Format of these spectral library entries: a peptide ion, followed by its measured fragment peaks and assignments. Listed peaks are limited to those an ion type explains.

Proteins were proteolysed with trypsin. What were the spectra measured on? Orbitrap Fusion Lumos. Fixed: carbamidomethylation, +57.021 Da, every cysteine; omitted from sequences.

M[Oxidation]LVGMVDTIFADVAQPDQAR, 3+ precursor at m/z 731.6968
159.077 17 internal-AD-CO
171.112 11 internal-VA
175.119 42 y1
187.071 11 internal-AD
187.108 42 internal-VD-CO
197.129 23 b2-CH4SO
213.087 12 internal-PD
215.102 14 internal-VD
215.139 14 internal-TI
233.132 13 a2
244.093 16 internal-DQ
261.127 15 b2
334.139 24 internal-FAD
360.195 22 b3
374.214 34 y3
489.242 12 y4
548.257 18 b5
586.295 100 y5
647.326 18 b6
697.325 19 y6-NH3
714.352 48 y6
785.392 95 y7
845.387 16 b8-H2O
863.399 26 b8
884.454 25 y8
958.471 13 b9-H2O
959.476 13 b9-H2O isotope
976.485 21 b9
999.484 36 y9
1070.523 19 y10
1217.592 21 y11
Match probability: 99%

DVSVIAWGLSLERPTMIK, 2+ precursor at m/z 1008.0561
157.133 8 internal-IA-CO
159.091 8 imm. W
185.128 7 internal-IA
187.107 24 a2
199.106 6 internal-PT
201.124 10 internal-LS
215.102 21 b2
260.196 5 y2
284.124 54 b3-H2O
300.191 7 internal-SVI
302.134 28 b3
383.192 55 b4-H2O
401.203 24 b4
496.274 7 b5-H2O
514.286 11 b5
589.339 5 y5
715.904 8 y12^2
745.443 8 y6
751.404 7 y13^2
828.419 8 b8
874.476 10 y7
987.569 9 y8
1074.593 31 y9
1187.671 21 y10
1227.657 6 y11-NH3
1244.700 100 y11
1430.778 82 y12
1501.813 93 y13
1614.897 42 y14
Match probability: 99%